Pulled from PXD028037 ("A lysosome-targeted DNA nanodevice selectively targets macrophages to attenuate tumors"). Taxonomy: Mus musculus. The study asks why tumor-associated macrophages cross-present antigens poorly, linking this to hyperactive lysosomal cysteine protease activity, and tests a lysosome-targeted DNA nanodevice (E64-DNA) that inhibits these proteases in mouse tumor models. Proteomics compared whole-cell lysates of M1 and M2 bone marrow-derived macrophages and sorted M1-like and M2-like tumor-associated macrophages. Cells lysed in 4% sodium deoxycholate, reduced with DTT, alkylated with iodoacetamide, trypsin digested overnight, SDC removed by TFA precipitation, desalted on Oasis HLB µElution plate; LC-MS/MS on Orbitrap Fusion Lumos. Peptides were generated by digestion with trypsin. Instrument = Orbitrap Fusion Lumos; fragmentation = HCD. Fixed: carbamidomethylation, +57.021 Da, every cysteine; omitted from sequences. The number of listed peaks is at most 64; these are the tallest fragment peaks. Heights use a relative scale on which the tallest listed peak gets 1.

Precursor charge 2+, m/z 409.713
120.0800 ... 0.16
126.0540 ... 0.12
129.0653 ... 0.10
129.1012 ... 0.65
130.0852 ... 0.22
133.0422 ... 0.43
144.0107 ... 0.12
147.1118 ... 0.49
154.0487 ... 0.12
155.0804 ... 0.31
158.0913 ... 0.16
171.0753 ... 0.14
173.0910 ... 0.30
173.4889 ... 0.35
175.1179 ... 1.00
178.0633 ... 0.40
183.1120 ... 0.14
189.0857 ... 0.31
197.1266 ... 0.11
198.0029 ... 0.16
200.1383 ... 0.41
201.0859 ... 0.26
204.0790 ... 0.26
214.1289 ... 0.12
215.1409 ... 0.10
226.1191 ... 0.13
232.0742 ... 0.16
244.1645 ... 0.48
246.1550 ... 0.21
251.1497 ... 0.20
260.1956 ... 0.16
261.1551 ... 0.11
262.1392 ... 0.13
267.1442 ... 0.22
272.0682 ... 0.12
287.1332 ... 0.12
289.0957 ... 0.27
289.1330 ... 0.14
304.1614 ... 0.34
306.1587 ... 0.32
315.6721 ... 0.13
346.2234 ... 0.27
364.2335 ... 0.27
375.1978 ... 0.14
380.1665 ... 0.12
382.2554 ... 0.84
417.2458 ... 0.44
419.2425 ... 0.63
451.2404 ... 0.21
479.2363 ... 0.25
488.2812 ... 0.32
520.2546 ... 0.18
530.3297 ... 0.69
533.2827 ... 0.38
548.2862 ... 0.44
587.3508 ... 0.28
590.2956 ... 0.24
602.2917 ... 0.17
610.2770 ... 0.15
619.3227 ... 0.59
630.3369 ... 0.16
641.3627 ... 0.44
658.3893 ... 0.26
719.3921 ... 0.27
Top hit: CAVLEAR - moderate, 70%; alternatively CAGLEIR - very weak, 20%
The fragments do not clearly separate these candidates.
What each peak is for the leading candidate:
133.0422 → a1
158.0913 → y1-NH3
175.1179 → y1
204.0790 → a2
232.0742 → b2
246.1550 → y2
375.1978 → y3
488.2812 → y4
587.3508 → y5
641.3627 → y6-NH3
658.3893 → y6